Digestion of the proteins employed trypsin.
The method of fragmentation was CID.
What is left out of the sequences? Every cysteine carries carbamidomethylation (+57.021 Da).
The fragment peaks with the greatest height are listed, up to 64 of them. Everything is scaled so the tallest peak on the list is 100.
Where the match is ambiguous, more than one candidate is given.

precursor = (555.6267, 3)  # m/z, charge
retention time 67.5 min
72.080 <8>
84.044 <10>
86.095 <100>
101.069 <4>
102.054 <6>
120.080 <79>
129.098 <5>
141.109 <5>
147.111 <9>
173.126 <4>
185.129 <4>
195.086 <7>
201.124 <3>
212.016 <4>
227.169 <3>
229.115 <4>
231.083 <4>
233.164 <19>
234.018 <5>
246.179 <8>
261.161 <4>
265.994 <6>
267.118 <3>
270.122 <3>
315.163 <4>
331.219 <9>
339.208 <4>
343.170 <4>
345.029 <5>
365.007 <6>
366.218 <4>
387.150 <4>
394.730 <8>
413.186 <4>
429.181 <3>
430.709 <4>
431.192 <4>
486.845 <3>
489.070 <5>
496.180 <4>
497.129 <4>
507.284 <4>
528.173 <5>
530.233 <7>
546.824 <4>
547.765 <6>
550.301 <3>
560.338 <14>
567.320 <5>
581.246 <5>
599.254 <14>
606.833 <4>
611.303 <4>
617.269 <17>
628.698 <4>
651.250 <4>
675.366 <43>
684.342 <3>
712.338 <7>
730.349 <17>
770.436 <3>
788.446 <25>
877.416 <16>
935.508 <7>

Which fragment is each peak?
147.111 → y1 +K
246.179 → y2 +V
173.126 → y3(2+) +V
560.338 → y5 +SQ
675.366 → y6 +D
788.446 → y7 +I
394.730 → y7(2+)
935.508 → y8 +F
195.086 → b2 +GH
429.181 → b4 +AY
530.233 → b5 +T
617.269 → b6 +S
730.349 → b7 +L
877.416 → b8 +F
770.436 → y7-18
599.254 → b6-18
712.338 → b7-18
201.124 → internal SL
229.115 → internal ID
315.163 → internal SQV
72.080 → Imm-V
84.044 → Imm-Q-17
86.095 → Imm-L/I
101.069 → Imm-Q
120.080 → Imm-F

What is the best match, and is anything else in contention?
GHAYTSLFIDSQVVK
Match probability: 99%

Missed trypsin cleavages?
No missed cleavages.

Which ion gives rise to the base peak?
At m/z 86.095 the ion is Imm-L/I, which denotes the immonium ion of leucine or isoleucine.

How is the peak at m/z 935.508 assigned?
mz=935.508; ion=y8; description=the last 8 residues (FIDSQVVK), charge 1+

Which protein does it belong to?
Nitrous-oxide reductase (nosZ, I3R9L6), residues 422 to 436.